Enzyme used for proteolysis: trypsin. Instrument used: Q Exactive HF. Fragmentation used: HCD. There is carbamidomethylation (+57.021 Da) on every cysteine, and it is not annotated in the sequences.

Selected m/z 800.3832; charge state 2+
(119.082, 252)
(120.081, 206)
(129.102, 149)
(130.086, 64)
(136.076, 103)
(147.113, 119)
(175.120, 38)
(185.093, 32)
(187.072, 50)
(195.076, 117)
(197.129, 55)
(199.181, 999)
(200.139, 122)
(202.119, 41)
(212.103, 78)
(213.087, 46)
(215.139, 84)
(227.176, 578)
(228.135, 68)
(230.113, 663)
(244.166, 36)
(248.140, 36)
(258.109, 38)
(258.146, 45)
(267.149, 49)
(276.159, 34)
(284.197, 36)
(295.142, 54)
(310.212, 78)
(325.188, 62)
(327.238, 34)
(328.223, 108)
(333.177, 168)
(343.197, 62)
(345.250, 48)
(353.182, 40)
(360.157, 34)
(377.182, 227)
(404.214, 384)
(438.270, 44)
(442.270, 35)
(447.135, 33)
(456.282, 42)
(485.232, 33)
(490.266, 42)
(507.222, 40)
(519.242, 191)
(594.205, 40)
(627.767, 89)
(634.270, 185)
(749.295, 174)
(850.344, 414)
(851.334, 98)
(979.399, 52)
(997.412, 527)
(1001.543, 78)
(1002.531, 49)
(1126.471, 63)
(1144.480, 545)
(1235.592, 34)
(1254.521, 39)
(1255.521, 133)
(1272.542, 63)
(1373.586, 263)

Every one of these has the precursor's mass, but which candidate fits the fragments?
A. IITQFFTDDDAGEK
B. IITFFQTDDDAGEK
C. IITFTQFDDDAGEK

A. Ion matches (b and y): 15 for A, 12 for B and 11 for C.

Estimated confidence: 99%
Peaks accounted for: imm. F = 120.081, y1-H2O = 129.102, y1-NH3 = 130.086, y1 = 147.113, DA internal = 187.072, IT-H2O internal = 197.129, a2 = 199.181, TQ-CO internal = 202.119, TQ-H2O internal = 212.103, IT internal = 215.139, b2 = 227.176, TQ internal = 230.113, AGE internal = 258.109, y2-H2O = 258.146, FF-CO internal = 267.149, y2 = 276.159, FF internal = 295.142, b3-H2O = 310.212, ITQ-H2O internal = 325.188, b3 = 328.223, y3 = 333.177, ITQ internal = 343.197, TQF internal = 377.182, y4 = 404.214, b4-H2O = 438.270, TDDD internal = 447.135, b4 = 456.282, ITQF internal = 490.266, y5 = 519.242, y11-H2O^2 = 627.767, y6 = 634.270, y7 = 749.295, y8 = 850.344, y9-H2O = 979.399, y9 = 997.412, y10-H2O = 1126.471, y10 = 1144.480, y11-H2O = 1254.521, y11-NH3 = 1255.521, y11 = 1272.542, y12 = 1373.586